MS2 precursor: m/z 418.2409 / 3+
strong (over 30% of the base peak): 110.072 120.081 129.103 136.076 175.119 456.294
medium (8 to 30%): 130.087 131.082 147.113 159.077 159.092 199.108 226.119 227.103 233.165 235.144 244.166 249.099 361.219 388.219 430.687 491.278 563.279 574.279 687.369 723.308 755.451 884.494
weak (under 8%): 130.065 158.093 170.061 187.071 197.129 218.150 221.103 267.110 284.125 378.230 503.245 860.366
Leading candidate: SALPEGNKPALR (near certain)
Formula: C54H93N17O17 | Mass error: +5.8 ppm | Explained intensity: 27% | Bonds covered: 6 of 11 | Organism: Neurospora crassa | Measured neutral mass: 1251.701 Da | Order not fixed by the main ion series: S1-A2, G6-K8, P9-L11
Interpreted peaks: a2 = 131.082, y1-NH3 = 158.093, b2 = 159.077, y1 = 175.119, a3 = 244.166, PEG internal = 284.125, y7++ = 378.230, y4 = 456.294, y9++ = 491.278, y7 = 755.451, y8 = 884.494

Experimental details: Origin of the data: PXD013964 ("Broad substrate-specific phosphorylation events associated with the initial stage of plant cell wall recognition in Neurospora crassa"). The specimen is from Neurospora crassa. Sample details: strain: FGSC 2489; genotype: wild type; medium: Vogel's salts, pre-grown on 2% sucrose; treatment: D-xylose; dose: 2 mM; time: 2 minute. The protein sample was treated with trypsin for digestion. MS instrument: Q Exactive.